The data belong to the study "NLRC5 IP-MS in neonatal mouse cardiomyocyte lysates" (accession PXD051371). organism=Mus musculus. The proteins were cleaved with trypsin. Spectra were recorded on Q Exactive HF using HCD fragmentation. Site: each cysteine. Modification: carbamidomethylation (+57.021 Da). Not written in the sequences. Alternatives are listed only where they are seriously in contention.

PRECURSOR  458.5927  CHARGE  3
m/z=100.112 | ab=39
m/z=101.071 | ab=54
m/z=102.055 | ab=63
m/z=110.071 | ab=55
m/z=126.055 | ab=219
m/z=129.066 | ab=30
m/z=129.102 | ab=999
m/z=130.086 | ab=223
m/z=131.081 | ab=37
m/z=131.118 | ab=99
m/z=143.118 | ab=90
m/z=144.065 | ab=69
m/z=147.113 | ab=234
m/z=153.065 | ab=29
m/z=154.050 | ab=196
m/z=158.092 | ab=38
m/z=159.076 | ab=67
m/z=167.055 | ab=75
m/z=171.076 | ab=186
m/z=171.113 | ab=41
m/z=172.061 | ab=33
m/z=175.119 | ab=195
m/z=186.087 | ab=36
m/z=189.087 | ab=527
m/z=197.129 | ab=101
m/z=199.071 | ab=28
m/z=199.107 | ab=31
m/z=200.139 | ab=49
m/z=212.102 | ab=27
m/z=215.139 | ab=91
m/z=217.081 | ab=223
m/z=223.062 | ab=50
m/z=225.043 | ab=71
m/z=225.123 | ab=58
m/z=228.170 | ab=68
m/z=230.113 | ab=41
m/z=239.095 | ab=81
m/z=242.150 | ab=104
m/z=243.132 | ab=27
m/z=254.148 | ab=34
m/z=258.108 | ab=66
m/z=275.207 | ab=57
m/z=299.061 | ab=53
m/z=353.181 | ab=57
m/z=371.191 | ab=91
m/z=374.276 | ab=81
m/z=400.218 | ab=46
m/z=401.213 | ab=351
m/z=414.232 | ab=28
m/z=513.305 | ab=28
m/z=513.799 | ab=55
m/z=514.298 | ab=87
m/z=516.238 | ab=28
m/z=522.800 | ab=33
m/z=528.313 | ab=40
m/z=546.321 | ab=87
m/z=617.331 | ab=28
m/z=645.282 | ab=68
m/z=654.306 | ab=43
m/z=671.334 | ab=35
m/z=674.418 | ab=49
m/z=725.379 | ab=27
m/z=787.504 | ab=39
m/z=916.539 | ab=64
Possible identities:
#1 SEIQELKGDVKK | confident
Formula: C59H104N16O21; Theoretical neutral mass: 1372.7562 Da; Precursor mass error: +0.1 ppm; Backbone bonds with an ion: 9 of 11; Protein match: Xin actin-binding repeat-containing protein 1 (Xirp1, O70373); Position in protein: 219-230; Species: Mus musculus; Neutral mass: 1372.756 Da; Order not shown by the fragments: S1-E2, G8-D9
Interpreted peaks: {"147.113": "y1", "275.207": "y2", "374.276": "y3", "546.321": "y5", "674.418": "y6", "787.504": "y7", "916.539": "y8", "522.800": "y9^2", "217.081": "b2", "129.102": "y1-H2O", "130.086": "y1-NH3", "528.313": "y5-H2O", "513.799": "y9-H2O^2", "199.071": "b2-H2O", "189.087": "a2", "353.181": "int(EIQ-H2O)", "371.191": "int(EIQ)", "400.218": "int(KGDV)", "414.232": "int(LKGD)", "101.071": "imm(Q)", "102.055": "imm(E)"}